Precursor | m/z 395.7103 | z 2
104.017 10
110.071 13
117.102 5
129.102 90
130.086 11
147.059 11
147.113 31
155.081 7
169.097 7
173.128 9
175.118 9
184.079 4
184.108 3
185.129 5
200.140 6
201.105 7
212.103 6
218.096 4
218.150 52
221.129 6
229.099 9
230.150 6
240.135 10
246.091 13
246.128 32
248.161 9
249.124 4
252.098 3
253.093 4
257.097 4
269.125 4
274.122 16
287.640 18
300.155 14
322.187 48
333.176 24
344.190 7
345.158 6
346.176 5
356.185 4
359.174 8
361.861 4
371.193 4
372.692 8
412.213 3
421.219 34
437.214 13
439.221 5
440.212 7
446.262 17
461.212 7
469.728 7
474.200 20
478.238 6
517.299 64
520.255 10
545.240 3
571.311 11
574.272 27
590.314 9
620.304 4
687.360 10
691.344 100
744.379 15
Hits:
#1 VC(+71.04)ALDAK (confidence 90%)
Mods: propionamide on C2
Theoretical neutral mass: 789.4055 Da
Precursor error: +0.7 ppm
Matched intensity: 53%
Backbone bonds with an ion: 6 of 6
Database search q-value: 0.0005
What each peak is: y1+ 147.113, y2+ 218.150, y3+ 333.176, y4+ 446.262, y5+ 517.299, y6+ 691.344, y6++ 346.176, b2+ 274.122, b3+ 345.158, y1-H2O+ 129.102, y1-NH3+ 130.086, y2-H2O+ 200.140, a2+ 246.128, internal ALD 300.155, internal C(+71.04)AL 359.174, internal ALDA 371.193, internal C(+71.04)ALD 474.200

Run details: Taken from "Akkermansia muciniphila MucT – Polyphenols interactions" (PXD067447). Biological source: Akkermansia muciniphila ATCC BAA-835. The protease used was trypsin. Instrument: Orbitrap Exploris 480 (fragmentation by HCD).